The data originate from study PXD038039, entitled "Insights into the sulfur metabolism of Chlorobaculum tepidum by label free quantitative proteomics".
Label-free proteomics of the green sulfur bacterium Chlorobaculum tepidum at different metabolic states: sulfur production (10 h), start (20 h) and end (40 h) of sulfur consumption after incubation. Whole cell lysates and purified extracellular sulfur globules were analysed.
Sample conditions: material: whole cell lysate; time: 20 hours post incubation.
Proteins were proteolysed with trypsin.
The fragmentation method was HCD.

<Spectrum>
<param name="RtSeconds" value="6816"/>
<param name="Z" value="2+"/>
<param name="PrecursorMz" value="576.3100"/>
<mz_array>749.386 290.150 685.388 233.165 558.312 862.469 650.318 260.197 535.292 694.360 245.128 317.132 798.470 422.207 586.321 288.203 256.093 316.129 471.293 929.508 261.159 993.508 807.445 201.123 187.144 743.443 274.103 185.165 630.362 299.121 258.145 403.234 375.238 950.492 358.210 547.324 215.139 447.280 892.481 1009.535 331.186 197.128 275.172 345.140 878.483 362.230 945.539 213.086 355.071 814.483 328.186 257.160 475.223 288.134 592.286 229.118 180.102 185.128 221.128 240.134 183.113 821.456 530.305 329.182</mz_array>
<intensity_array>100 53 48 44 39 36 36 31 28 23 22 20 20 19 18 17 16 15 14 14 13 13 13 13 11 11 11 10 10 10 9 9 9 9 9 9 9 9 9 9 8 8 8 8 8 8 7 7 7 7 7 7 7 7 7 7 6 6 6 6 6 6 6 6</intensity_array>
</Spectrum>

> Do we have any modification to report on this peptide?
Yes, report oxidation on M8.

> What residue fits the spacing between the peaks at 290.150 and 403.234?
The gap is 113.084, which matches leucine or isoleucine (L/I), residue mass 113.084.

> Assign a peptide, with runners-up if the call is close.
AAFIVDLM[+15.9949]QK
Probability: 0.99

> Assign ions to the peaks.
257.16 y2-H2O; 258.15 y2-NH3; 275.17 y2; 290.15 b3; 328.19 int IVD; 358.21 y3-CH4SO; 375.24 a4; 403.23 b4; 422.21 y3; 471.29 y4-CH4SO; 475.22 int VDLM[+15.9949]; 535.29 y4; 586.32 y5-CH4SO; 650.32 y5; 685.39 y6-CH4SO; 749.39 y6; 798.47 y7-CH4SO; 862.47 y7; 945.54 y8-CH4SO; 1009.54 y8
Looks chimeric with: GTDAIM[+15.9949]WTIK, 2+, precursor 576.29. Ions: 260.20 y2; 274.10 b3; 345.14 b4; 547.32 y4; 694.36 y5; 807.45 y6; 878.48 y7; 993.51 y8